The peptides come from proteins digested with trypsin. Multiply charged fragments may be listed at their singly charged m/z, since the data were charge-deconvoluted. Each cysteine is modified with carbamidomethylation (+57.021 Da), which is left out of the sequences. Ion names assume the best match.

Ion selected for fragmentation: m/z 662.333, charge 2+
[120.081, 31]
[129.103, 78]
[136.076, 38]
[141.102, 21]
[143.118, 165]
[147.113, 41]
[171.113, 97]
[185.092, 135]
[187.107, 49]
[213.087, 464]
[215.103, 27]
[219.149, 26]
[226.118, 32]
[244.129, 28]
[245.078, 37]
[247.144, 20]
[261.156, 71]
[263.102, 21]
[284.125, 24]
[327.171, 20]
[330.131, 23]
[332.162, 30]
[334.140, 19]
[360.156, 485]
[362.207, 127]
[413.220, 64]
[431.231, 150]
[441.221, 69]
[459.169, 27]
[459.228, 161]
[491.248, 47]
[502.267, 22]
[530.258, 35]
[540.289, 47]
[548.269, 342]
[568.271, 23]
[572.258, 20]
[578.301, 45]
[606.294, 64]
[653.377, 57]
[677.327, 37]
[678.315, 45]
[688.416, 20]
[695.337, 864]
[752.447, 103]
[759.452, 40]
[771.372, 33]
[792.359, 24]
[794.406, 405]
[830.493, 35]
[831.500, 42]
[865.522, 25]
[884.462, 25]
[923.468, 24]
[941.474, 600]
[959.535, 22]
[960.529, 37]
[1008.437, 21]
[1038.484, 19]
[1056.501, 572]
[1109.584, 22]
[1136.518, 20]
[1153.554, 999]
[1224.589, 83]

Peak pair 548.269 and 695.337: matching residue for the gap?
Observed 147.068, residue mass 147.068, matched to phenylalanine (F).

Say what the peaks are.
147.113,y1
261.156,y2
362.207,y3
491.248,y4
548.269,y5
695.337,y6
794.406,y7
941.474,y8
1056.501,y9
1153.554,y10
1224.589,y11
171.113,b2
530.258,b5
129.103,y1-18
244.129,y2-17
677.327,y6-18
678.315,y6-17
923.468,y8-18
1038.484,y9-18
1136.518,y10-17
568.271,y10-18(2+)
143.118,a2
502.267,a5
185.092,int PN(+0.98)-28
213.087,int PN(+0.98)
219.149,int FV-28
247.144,int FV
263.102,int N(+0.98)F
284.125,int APN(+0.98)
334.140,int FGE
360.156,int PN(+0.98)F
459.228,int PN(+0.98)FV
606.294,int PN(+0.98)FVF
120.081,F immonium

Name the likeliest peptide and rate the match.
VAPN(+0.98)FVFGETNK
Reliability: 99%
Lower-ranked matches: none found

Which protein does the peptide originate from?
Elongation factor 1-gamma (LOC118267505, A0A9R0EJ91, Spodoptera frugiperda), residues 58 to 69 (other genes whose proteins hold it: 2).

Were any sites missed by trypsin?
There are none.

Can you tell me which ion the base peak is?
The peak at m/z 1153.554 is assigned to y10, which represents the last 10 residues (PNFVFGETNK), charge 1+.